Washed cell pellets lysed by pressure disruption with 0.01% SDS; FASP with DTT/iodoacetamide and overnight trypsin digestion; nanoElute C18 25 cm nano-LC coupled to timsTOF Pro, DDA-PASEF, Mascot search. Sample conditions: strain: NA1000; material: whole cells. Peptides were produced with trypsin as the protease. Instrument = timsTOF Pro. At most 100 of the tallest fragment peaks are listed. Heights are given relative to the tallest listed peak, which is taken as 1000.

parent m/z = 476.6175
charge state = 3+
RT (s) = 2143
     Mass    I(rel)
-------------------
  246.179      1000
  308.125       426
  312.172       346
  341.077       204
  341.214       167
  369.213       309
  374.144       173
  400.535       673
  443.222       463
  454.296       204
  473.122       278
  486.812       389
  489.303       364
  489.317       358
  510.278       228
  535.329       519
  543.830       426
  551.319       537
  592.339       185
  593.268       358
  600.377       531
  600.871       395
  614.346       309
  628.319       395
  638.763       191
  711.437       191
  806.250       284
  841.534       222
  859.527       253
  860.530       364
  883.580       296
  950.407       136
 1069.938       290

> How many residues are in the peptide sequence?
Peptide length = 12 residues.

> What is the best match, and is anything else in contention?
DILNLIKEKDVK
ID confidence: high
Alternatives: -

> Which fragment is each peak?
246.179 (y(2)), 486.812 (y(8)++), 489.303 (y(4)), 543.830 (y(9)++), 551.319 (b(5)-H2O), 600.377 (y(10)++), 859.527 (y(7))

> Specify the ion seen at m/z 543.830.
m/z: 543.830 | Ion: y(9)++ | Description: the last 9 residues (NLIKEKDVK), charge 2+

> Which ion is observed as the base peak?
You are looking at y(2) at m/z 246.179, which corresponds to the last 2 residues (VK), charge 1+.

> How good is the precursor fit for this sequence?
The theoretical value, m/z 476.6205, yields a relative error of -6.2 ppm.

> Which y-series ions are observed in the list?
y2, y4, y7, y8, y9 and y10.